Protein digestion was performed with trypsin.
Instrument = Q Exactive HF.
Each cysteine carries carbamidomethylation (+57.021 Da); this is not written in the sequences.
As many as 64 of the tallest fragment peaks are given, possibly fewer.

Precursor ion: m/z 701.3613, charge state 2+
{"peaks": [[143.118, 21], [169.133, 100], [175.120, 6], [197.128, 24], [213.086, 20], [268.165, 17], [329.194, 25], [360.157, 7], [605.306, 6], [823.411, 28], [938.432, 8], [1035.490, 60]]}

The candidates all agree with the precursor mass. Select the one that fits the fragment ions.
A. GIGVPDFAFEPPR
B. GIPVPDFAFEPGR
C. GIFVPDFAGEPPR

B, i.e. GIPVPDFAFEPGR. Ion matches (b and y): 1 for A, 7 for B and 1 for C.

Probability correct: 99%
Labelled peaks: 169.133 is int PV-CO, 1035.490 is y9, 823.411 is y7, 329.194 is y3, 197.128 is int PV, 143.118 is a2, 213.086 is int PD, 268.165 is b3, 938.432 is y8, 360.157 is int PDF, 605.306 is y5, 175.120 is y1